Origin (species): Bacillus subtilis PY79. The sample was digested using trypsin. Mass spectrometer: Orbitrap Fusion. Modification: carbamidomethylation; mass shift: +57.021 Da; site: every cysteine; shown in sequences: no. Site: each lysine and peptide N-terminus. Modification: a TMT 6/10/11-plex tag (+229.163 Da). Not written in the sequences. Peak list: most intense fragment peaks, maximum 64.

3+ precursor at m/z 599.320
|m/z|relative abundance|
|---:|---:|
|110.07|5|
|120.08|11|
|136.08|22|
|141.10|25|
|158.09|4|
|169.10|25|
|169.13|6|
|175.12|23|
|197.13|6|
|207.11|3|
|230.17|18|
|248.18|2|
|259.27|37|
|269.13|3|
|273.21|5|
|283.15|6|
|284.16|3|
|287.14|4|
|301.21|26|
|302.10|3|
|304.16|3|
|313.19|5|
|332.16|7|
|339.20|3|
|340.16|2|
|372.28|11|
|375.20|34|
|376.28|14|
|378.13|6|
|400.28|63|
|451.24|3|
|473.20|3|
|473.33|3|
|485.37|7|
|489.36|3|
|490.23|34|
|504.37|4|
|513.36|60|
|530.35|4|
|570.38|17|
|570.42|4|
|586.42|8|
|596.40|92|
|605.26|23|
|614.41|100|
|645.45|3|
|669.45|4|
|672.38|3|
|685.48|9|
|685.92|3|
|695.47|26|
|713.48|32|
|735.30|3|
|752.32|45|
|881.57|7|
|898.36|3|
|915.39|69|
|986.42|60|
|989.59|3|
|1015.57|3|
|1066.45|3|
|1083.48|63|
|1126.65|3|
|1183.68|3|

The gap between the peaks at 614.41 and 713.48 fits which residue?
Subtraction gives 99.07, which matches the residue mass of valine (V) (99.07).

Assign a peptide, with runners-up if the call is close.
AVITVPAYFN[Deamidated]DAER (prob. 99%)

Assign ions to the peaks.
y1: 175.12
y2: 304.16
y3: 375.20
y4: 490.23
y5: 605.26
y6: 752.32
y7: 915.39
y8: 986.42
y9: 1083.48
b1: 301.21
b2: 400.28
b3: 513.36
b4: 614.41
b5: 713.48
b7: 881.57
y1-NH3: 158.09
y2-NH3: 287.14
y4-NH3: 473.20
y6-NH3: 735.30
y7-NH3: 898.36
y9-NH3: 1066.45
b4-H2O: 596.40
b5-H2O: 695.47
a1: 273.21
a2: 372.28
a3: 485.37
a4: 586.42
a5: 685.48
internal-PA-CO: 141.10
internal-PA: 169.10
internal-VP-CO: 169.13
internal-VP: 197.13
internal-N[Deamidated]DA: 302.10
internal-PAY: 332.16
internal-FN[Deamidated]D: 378.13
imm. F: 120.08
imm. Y: 136.08
tag ion: 230.17

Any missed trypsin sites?
None.

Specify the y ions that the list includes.
y1, y2, y3, y4, y5, y6, y7, y8 and y9.

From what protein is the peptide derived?
Chaperone protein DnaK (dnaK, P17820), residues 112 to 125.